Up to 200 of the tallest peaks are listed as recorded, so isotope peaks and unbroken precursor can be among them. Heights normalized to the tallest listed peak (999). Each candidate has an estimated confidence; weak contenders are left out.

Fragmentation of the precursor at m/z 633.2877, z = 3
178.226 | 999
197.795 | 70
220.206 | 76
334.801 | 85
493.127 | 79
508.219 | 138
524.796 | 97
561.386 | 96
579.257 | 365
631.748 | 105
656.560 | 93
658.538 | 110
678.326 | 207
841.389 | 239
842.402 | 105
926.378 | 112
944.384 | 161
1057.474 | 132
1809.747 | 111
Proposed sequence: GHDNFNTSALYVANC[+57.0215]SK, probability 0.90
Modifications: carbamidomethylation on C15 | Calculated mass: 1896.8425 Da | Precursor error: -0.6 ppm | Bond coverage: 5 of 16 | Protein match: Serine repeat antigen 2 (PBANKA_0305000, A0A509AHK5) | Species: Plasmodium berghei | Measured neutral mass: 1896.841 Da
Fragment assignments:
y4: 508.22
y5: 579.26
y6: 678.33
y7: 841.39
b9: 944.38
b10: 1057.47
b9-H2O: 926.38

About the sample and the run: Species sampled: Plasmodium berghei ANKA. The study examines how the cGMP-dependent protein kinase PKG controls calcium signals in malaria parasites through its partner protein ICM1. Phosphoproteomic analysis in Plasmodium berghei gametocytes maps a densely phosphorylated ICM1 region whose phosphorylation depends on PKG activity. The sample: strain: ANKA. Digestion: trypsin. MS used: Orbitrap Fusion Lumos.